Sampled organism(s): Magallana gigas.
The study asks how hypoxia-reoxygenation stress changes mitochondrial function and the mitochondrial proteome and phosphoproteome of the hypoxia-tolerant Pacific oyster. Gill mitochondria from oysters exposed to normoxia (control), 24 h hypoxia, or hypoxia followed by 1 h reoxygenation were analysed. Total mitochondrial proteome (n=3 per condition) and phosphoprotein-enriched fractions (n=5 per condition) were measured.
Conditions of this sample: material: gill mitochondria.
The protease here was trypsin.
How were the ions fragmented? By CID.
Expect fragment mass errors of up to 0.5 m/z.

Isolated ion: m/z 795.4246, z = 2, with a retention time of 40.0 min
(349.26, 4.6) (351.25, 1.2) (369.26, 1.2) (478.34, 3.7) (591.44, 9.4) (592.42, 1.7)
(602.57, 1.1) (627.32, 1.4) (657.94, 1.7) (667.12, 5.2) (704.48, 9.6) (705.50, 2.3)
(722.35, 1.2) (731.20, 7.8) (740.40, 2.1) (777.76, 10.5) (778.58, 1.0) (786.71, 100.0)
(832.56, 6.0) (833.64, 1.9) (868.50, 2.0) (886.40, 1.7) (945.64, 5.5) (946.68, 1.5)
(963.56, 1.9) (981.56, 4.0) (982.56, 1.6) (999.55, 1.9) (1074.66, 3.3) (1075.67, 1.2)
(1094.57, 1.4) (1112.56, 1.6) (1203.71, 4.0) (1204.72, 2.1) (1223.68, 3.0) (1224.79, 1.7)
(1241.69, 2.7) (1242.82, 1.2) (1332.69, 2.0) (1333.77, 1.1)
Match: EKEEELKILESSR
Confidence: 0.99
Mods: none; Calculated mass: 1588.8308 Da; Intensity explained: 86%; Cleavages seen: 10 of 12; Neutral mass: 1588.835 Da; Stretches of unproven order: S11-R13
Peak labels: 349.26: y3, 478.34: y4, 591.44: y5, 592.42: y5 iso1, 667.12: y11^2, 704.48: y6, 705.50: y6 iso1, 731.20: y12^2, 740.40: b6-H2O, 786.71: p-H2O^2, 832.56: y7, 833.64: y7 iso1, 868.50: b7-H2O, 945.64: y8, 946.68: y8 iso1, 981.56: b8-H2O, 999.55: b8, 1074.66: y9, 1075.67: y9 iso1, 1203.71: y10, 1204.72: y10 iso1, 1223.68: b10-H2O, 1224.79: b10-H2O iso1, 1241.69: b10, 1242.82: b10 iso1